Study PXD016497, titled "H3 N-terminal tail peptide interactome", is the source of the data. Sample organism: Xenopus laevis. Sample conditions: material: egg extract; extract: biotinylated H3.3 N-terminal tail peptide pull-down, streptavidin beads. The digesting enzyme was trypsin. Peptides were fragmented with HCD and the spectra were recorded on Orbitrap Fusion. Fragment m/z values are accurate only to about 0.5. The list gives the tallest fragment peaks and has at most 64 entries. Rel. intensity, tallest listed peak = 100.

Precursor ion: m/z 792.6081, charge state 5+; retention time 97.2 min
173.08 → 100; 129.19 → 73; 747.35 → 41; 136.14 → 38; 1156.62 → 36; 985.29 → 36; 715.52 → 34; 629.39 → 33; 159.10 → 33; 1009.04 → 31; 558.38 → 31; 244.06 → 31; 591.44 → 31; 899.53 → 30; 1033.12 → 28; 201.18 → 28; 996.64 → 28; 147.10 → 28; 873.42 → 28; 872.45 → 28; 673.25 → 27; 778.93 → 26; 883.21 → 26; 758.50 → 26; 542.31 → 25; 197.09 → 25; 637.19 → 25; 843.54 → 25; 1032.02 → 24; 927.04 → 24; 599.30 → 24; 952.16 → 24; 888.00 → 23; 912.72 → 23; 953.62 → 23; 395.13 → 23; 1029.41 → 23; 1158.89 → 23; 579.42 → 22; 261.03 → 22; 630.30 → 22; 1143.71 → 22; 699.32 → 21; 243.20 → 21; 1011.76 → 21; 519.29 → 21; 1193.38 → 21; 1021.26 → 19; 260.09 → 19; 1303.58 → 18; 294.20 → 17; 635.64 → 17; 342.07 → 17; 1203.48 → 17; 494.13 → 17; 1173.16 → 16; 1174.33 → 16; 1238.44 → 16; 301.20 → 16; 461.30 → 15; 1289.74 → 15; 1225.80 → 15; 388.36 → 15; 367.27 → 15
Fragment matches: 129.19 = y1-H2O, 147.10 = y1, 159.10 = immonium W, 243.20 = y2-NH3, 260.09 = y2, 388.36 = y3, 395.13 = b4, 558.38 = y5, 591.44 = b6, 629.39 = y6, 673.25 = b18³⁺, 758.50 = y7, 843.54 = y15²⁺, 872.45 = y8, 952.16 = b17²⁺, 1009.04 = b18²⁺, 1156.62 = y30³⁺
Rank 1: VASHPVLSHDDIFHSFLNQESGWKELLNEAGLQLK 99%
Modified residues: none
Precursor mass error: +0.7 ppm
Explained intensity: 30%
Neutral mass: 3958.004 Da